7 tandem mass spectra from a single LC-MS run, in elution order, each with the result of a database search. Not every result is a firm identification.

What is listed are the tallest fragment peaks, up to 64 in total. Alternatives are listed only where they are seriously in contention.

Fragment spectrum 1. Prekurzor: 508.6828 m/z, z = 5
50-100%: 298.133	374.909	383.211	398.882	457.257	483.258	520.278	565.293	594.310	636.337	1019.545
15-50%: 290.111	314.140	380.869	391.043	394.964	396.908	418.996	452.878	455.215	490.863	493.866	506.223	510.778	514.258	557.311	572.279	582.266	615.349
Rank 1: not identified

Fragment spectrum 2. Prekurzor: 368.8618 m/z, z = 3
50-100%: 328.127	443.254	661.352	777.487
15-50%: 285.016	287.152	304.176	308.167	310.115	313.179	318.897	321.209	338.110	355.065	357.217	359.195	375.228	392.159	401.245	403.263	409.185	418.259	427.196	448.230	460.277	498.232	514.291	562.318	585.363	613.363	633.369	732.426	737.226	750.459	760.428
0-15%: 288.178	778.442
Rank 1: FRRFAVHGD [0.95]
Modified residues: none | Molecular formula: C50H73N17O12 | Calculated monoisotopic mass: 1103.5625 Da | Precursor mass error: +1.0 ppm | Bonds covered: 5 of 8 | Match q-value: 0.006 | Protein's organism: Camelus dromedarius
Assignments:
y3 +HGD 328.127
y4 +V 427.196
y5 +A 498.232
b2 +FR 304.176
b3 +R 460.277
y3-18 310.115
y4-18 409.185
b2-17 287.152
b3-17 443.254
b5-17 661.352
b6-17 760.428

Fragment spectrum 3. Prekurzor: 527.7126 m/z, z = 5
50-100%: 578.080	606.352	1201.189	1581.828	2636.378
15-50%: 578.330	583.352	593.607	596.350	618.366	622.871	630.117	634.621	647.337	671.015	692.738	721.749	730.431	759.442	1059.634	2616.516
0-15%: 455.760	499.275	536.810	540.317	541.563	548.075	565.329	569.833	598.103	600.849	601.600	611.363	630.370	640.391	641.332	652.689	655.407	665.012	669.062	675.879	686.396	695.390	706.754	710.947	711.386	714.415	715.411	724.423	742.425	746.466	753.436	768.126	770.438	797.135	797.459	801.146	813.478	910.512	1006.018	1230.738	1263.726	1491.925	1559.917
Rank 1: not identified

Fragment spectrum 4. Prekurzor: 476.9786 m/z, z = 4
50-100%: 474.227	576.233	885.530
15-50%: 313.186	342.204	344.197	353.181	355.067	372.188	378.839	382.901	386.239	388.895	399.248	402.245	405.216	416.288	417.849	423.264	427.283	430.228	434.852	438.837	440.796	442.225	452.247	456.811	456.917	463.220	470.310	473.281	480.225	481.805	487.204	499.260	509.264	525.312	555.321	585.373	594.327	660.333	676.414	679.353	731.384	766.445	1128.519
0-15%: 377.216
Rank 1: none found

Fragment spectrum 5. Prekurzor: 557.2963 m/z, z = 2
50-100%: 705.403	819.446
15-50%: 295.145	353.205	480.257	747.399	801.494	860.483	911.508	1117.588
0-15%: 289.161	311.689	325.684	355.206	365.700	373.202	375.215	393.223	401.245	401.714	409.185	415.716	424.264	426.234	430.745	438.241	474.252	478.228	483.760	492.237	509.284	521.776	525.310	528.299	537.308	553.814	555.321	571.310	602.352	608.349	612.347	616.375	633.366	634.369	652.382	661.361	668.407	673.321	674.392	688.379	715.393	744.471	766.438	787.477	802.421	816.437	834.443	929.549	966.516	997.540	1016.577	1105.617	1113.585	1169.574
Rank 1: FFNPKSRFA [0.98]
Modified residues: none | Molecular formula: C54H76N14O12 | Calculated monoisotopic mass: 1112.5767 Da | Precursor mass error: +1.2 ppm | Bonds covered: 6 of 8 | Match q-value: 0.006 | Protein's organism: Camelus dromedarius
Assignments:
y3 +RFA 393.223
y4 +S 480.257
y5 +K 608.349
y6 +P 705.403
y6^2 353.205
y7 +N 819.446
y8 +F 966.516
y8^2 483.760
b2 +FF 295.145
b3 +N 409.185
y3-18 375.215
y6-17 688.379
y7-17 802.421
y7-17^2 401.714
parent 1113.585

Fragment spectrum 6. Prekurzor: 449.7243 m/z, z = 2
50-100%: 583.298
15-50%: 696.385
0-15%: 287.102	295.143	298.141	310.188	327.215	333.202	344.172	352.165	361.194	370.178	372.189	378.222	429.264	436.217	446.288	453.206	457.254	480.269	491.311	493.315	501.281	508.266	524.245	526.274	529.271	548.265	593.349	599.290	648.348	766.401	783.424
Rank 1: DSLHQWL [0.40]; alternatively GTGPGTGPGAAG-(amid) [0.15]
Different peptides fit this precursor.
Assignments (first sequence):
y4 583.298
y5 +L 696.385
y6 +S 783.424
b4 453.206
y6-17 766.401
b3-18 298.141

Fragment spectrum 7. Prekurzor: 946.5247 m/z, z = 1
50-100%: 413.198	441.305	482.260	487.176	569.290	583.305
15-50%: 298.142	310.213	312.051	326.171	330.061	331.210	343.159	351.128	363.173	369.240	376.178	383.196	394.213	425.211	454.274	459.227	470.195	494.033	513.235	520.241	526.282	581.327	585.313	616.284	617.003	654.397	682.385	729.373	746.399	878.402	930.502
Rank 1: ISPDLGVVF [0.95]
Modified residues: none | Molecular formula: C45H71N9O13 | Calculated monoisotopic mass: 945.5171 Da | Precursor mass error: +0.3 ppm | Bonds covered: 4 of 8 | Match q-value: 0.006 | Protein's organism: Camelus dromedarius
Assignments:
y7 746.399
b4 413.198
b5 +L 526.282
b6 +G 583.305

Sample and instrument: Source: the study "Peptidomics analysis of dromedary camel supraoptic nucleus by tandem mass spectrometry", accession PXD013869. This sample is of Camelus dromedarius origin. Seasonal peptidomics of the dromedary camel supraoptic nucleus, part of a study linking hypothalamo-neurohypophyseal system adaptation to summer dehydration. Tissue extracts from summer (n=3) and winter (n=4) animals were pooled by season, fractionated by HPLC, and peptide-containing fractions were characterized by LC-MS/MS for qualitative comparison. The sample: run type: fraction series; material: supraoptic nucleus; setting: winter; extract: aqueous 2,5-dihydroxybenzoic acid extract, C18 HPLC fraction. No protease digestion was performed before the peptides were measured. Data were collected on impact HD.